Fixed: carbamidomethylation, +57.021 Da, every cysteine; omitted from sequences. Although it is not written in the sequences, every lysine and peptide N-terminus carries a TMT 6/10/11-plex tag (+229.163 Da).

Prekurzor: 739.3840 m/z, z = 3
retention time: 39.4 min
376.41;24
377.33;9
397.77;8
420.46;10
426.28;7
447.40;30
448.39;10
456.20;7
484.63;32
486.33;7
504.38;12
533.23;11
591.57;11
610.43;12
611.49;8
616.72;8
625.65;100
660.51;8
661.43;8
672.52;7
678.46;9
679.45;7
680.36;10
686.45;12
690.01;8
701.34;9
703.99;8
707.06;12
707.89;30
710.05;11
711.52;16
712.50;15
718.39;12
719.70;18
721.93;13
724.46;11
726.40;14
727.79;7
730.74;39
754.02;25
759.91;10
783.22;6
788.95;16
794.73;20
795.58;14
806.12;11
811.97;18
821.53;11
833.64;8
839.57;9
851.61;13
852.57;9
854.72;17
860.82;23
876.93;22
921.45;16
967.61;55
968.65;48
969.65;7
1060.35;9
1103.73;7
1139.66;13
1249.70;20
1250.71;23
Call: AQGPQQQPGS[Formyl]EGPSYAK
Assignment confidence: 85%
Modified residues: formylation on S10 | Chemical formula: C90[13C]8H152N24[15N]2O32 | Theoretical neutral mass: 2215.1275 Da | Precursor error: +1.2 ppm | Matched intensity: 38% | Source protein: Mitochondrial import inner membrane translocase subunit TIM50 (TIMM50, Q3ZCQ8) | Protein's organism: Homo sapiens | Order not shown by the fragments: A1-G3, P4-Q5, G9-E11, G12-S14
Identified fragments: 625.65: y(10)(2+), 967.61: b(7), 484.63: b(7)(2+), 447.40: y(2), 376.41: y(1), 1249.70: y(10), 711.52: b(5), 851.61: y(6), 610.43: y(3), 821.53: b(6)-H2O, 533.23: b(8)(2+), 448.39: y(2) iso1, 839.57: b(6), 852.57: y(6) iso1, 377.33: y(1) iso1, 833.64: y(6)-H2O, 426.28: y(6)(2+), 486.33: b(3), 1103.73: b(9)-H2O

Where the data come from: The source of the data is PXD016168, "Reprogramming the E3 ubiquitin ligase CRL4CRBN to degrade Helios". The sample comes from Homo sapiens. Recorded for this sample: run type: fraction series; strain: Jurkat; material: cells; health: T-cell acute lymphoblastic leukemia cell line; time: 4 hours; tmt channels: vehicle (DMSO) x3, ALV1 1 µM, ALV2 1 µM; fraction: 21. Proteolysis was carried out with trypsin. Data were collected with CID fragmentation on Orbitrap Fusion Lumos. Fragment masses are of low resolution, good to about 0.5 m/z.